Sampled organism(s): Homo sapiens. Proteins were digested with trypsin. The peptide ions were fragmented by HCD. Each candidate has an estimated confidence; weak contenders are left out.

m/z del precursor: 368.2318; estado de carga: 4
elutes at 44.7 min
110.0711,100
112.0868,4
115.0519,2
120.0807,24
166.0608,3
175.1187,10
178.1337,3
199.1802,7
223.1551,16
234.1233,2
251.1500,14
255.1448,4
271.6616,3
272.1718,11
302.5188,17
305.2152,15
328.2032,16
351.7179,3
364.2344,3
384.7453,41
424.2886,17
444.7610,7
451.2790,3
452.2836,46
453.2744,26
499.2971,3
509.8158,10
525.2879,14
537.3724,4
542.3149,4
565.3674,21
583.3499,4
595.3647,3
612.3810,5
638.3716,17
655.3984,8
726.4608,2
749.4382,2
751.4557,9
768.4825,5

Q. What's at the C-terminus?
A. Arginine (R).

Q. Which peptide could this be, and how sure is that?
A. [TMTpro]-FLHLLNRPR, very high, 99%

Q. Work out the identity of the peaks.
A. 110.0711 [imm(H)]; 112.0868 [imm(R-NH3)]; 120.0807 [imm(F)]; 175.1187 [y1]; 223.1551 [int LH-CO]; 251.1500 [int LH]; 255.1448 [y2-NH3]; 271.6616 [y4++]; 272.1718 [y2]; 302.5188 [y7+++]; 305.2152 [tag ion]; 328.2032 [y5++]; 351.7179 [b3++]; 364.2344 [int LHL]; 384.7453 [y6++]; 424.2886 [a1]; 444.7610 [y7-NH3++]; 452.2836 [b1]; 453.2744 [y7++]; 509.8158 [y8++]; 525.2879 [y4-NH3]; 537.3724 [a2]; 542.3149 [y4]; 565.3674 [b2]; 638.3716 [y5-NH3]; 655.3984 [y5]; 751.4557 [y6-NH3]; 768.4825 [y6]

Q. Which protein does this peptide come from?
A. von Willebrand factor A domain-containing protein 8 (VWA8, A3KMH1), residues 794 to 802.

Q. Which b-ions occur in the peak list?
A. b1, b2 and b3.

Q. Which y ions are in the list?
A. y1, y2, y4, y5, y6, y7 and y8.